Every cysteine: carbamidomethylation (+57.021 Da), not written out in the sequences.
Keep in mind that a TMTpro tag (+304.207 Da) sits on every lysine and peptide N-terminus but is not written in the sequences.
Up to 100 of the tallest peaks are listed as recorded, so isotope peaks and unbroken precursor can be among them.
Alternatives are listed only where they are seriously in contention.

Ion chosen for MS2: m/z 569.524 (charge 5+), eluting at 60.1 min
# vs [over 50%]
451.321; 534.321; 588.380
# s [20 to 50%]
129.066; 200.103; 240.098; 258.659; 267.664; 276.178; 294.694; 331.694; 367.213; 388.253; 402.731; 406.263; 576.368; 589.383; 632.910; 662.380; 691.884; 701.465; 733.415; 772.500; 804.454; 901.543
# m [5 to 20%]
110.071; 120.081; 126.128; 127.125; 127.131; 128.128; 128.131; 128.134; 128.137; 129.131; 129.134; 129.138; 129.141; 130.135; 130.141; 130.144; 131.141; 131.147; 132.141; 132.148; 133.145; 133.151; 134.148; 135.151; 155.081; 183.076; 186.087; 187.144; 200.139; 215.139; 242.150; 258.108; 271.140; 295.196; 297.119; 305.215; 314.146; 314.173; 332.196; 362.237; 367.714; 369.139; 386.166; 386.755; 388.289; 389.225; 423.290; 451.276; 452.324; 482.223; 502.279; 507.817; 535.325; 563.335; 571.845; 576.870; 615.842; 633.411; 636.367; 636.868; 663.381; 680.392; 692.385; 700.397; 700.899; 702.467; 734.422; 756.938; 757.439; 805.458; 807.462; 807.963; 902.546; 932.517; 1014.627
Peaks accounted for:
- y(2), 588.380
- b(2), 534.321
- y(1), 451.321
- b(1), 406.263
- b(3), 662.380
- internal-QA, 200.103
- y(2)^2, 294.694
- b(4), 733.415
- b(5), 804.454
- y(4), 772.500
- y(3), 701.465
- y(5), 901.543
- y(2) isotope, 589.383
- y(9)-NH3^2, 691.884
- internal-QE-H2O, 240.098
- y(8)^2, 636.367
- internal-QE, 258.108
- internal-AN, 186.087
- reporter, 130.141
- y(7)-NH3^2, 563.335
- internal-IT-CO, 187.144
- b(2) isotope, 535.325
- internal-QAA, 271.140
- whole tag, 305.215
- y(9)-NH3^2 isotope, 692.385
- y(8)^2 isotope, 636.868
- reporter, 134.148
- y(6)^2, 507.817
- imm H, 110.071
- y(11)^2, 807.462
- reporter, 127.131
- internal-IEA, 314.173
- y(5)^2, 451.276
- b(3) isotope, 663.381
- y(9)^2, 700.397
- reporter, 132.148
- reporter, 128.128
- reporter, 130.135
- reporter, 129.138
- reporter, 129.131
- reporter, 130.144
- internal-IT, 215.139
- reporter, 133.145
- reporter, 126.128
- reporter, 133.151
- reporter, 132.141
- reporter, 131.147
- reporter, 131.141
- y(1) isotope, 452.324
- internal-LQ, 242.150
- reporter, 127.125
- reporter, 128.134
- y(9)^2 isotope, 700.899
- y(10)^2, 756.938
- y(6), 1014.627
- reporter, 128.137
- reporter, 135.151
- y(5) isotope, 902.546
- internal-QEQ, 386.166
- y(2)^2 isotope, 295.196
- b(6), 932.517
- y(11)^2 isotope, 807.963
- b(4) isotope, 734.422
- internal-QAN, 314.146
- y(10)^2 isotope, 757.439
- y(4)^2, 386.755
- reporter, 129.134
- reporter, 128.131
- b(5) isotope, 805.458
- reporter, 129.141
- y(3) isotope, 702.467
- y(7)^2, 571.845
Peptide: TQQAAQANITLQEQIEAIHK - secure
Chemical formula: C111[13C]14H209N31[15N]4O39; Monoisotopic mass: 2842.5798 Da; Matched intensity: 70%; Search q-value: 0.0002; Source protein: Splicing factor 3A subunit 1 (SF3A1, Q15459); Location: 512-531; Organism: Homo sapiens; Precursor neutral mass: 2842.584 Da

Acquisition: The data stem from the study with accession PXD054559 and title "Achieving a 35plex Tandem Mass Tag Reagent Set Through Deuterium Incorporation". The sample under study is from Homo sapiens. Conditions of this sample: material: cells. The sample was digested using trypsin. Dissociation method: HCD.